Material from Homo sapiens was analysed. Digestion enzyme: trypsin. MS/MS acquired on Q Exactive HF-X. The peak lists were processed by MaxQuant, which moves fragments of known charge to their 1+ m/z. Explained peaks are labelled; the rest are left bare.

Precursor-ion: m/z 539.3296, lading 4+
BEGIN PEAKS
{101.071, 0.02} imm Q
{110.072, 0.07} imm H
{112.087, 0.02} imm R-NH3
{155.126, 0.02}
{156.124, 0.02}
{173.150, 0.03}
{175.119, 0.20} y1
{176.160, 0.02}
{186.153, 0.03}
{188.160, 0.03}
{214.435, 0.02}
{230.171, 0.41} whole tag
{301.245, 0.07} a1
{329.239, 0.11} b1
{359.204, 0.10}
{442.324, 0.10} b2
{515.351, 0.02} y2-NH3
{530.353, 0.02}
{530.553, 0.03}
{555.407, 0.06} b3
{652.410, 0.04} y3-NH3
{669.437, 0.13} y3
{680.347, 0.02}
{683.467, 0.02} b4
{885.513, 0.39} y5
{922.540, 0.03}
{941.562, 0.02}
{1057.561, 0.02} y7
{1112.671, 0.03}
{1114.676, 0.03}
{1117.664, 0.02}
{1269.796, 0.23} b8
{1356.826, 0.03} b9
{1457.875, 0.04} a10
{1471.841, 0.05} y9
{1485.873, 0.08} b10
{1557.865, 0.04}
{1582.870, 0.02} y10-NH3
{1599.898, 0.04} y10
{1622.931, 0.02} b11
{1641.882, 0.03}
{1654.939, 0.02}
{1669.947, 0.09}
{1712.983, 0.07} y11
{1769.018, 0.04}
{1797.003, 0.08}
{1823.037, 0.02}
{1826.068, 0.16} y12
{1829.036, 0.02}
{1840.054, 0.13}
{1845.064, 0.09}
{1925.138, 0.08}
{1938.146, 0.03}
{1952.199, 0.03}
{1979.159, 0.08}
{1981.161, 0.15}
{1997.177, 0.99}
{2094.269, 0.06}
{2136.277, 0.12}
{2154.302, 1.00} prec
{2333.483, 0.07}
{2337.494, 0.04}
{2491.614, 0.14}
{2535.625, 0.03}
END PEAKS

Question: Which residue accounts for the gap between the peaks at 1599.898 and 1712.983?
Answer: A residue mass of 113.084, that of leucine or isoleucine (L/I), matches the observed gap of 113.085.

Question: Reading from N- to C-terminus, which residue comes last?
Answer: Residue: arginine (R).

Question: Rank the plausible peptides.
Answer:
* (tmt)-VLLQGK(tmt)GDSEHK(tmt)R (confidence 0.99)

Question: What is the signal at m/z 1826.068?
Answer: The identity of the m/z 1826.068 peak is y12: the last 12 residues (LLQGKGDSEHKR), charge 1+.

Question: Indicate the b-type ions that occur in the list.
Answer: b1, b2, b3, b4, b8, b9, b10 and b11.